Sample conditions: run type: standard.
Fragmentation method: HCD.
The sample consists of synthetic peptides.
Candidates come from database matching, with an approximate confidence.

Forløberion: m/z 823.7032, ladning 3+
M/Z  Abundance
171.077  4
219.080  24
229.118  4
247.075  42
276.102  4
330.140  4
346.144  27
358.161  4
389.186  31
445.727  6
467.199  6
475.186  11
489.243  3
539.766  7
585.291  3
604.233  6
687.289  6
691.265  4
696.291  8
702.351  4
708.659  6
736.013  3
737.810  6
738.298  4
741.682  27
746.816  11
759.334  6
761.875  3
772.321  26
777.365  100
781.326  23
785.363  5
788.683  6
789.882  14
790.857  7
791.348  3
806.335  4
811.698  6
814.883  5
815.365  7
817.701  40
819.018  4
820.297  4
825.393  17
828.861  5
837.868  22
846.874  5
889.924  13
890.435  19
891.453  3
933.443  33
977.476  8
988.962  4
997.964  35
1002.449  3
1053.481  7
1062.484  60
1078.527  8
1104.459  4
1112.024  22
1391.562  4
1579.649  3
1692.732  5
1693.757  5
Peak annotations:
y7 777.365
y20²⁺ 1062.484
b2 247.075
prec-H2O³⁺ 817.701
y19²⁺ 997.964
y18²⁺ 933.443
y7²⁺ 389.186
b3 346.144
y21³⁺ 741.682
a2 219.080
b15-H2O²⁺ 781.326
y21²⁺ 1112.024
b16-H2O²⁺ 837.868
y8 890.435
y16²⁺ 825.393
y15²⁺ 789.882
y17²⁺ 889.924
b4 475.186
b14²⁺ 746.816
b13²⁺ 696.291
y9 977.476
y10 1078.527
y10²⁺ 539.766
y20-H2O²⁺ 1053.481
y4 467.199
y8²⁺ 445.727
b13-H2O²⁺ 687.289
b14-H2O²⁺ 737.810
y20³⁺ 708.659
b5 604.233
b16²⁺ 846.874
b16 1692.732
y22³⁺ 785.363
b13 1391.562
b10 1104.459
y19-H2O²⁺ 988.962
internal VE 229.118
b14-NH3²⁺ 738.298
y3 330.140
b7 820.297
b6 691.265
internal VEE 358.161
y9²⁺ 489.243
internal PNVHH 585.291
b15 1579.649
Peptide call: DMVEESEAGRGTETSLPNVHHSS
Certainty: 99%
Modified residues: none
Calculated mass: 2468.0874 Da
Cleavages seen: 15 of 22